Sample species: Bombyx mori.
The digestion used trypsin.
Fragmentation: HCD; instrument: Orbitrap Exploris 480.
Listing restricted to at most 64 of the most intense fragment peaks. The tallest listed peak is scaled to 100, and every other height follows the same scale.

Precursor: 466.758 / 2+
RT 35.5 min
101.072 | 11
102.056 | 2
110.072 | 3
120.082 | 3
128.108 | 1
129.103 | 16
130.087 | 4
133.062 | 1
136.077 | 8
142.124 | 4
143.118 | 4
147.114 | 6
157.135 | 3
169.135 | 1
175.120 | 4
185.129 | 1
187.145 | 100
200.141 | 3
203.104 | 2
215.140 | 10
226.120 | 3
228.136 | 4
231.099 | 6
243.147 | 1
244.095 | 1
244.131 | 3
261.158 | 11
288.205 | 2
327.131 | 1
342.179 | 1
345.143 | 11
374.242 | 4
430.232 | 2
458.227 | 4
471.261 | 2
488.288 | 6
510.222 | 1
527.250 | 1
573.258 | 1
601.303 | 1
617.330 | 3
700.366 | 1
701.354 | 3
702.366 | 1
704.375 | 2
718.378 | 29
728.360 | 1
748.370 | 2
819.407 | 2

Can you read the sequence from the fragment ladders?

Neutral mass 931.501 Da (precursor m/z 466.758, 2+).

y ions, from the C-terminus, starting at water plus a proton (19.018):
y1 147.114: +128.096 = K
y2 261.158: +114.044 = N
y3 374.242: +113.084 = L/I
y4 488.288: +114.046 = N
y5 617.330: +129.042 = E
y6 718.378: +101.048 = T
Subtract the last y ion from the whole peptide (MH+): 214.13 = a gap (could be L/I + T, in either order)

These steps get as far as [214.13]TENLNK, leaving the gaps open. L is written for L/I.

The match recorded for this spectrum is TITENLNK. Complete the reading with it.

214.13 Da is TI, whose residues add up to 214.132.
The whole peptide comes to 931.497 Da, against 931.501 measured.

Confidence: very strong, 99%
Ions assigned: 102.06 [imm E], 129.10 [y1-H2O], 130.09 [y1-NH3], 147.11 [y1], 187.15 [a2], 200.14 [internal NL-CO], 203.10 [internal TE-CO], 215.14 [b2], 228.14 [internal NL], 231.10 [internal TE], 243.15 [y2-H2O], 244.10 [internal EN], 244.13 [y2-NH3], 261.16 [y2], 327.13 [internal TEN-H2O], 342.18 [internal NLN], 345.14 [internal TEN], 374.24 [y3], 458.23 [internal ITEN], 471.26 [y4-NH3], 488.29 [y4], 617.33 [y5], 700.37 [y6-H2O], 701.35 [y6-NH3], 718.38 [y6]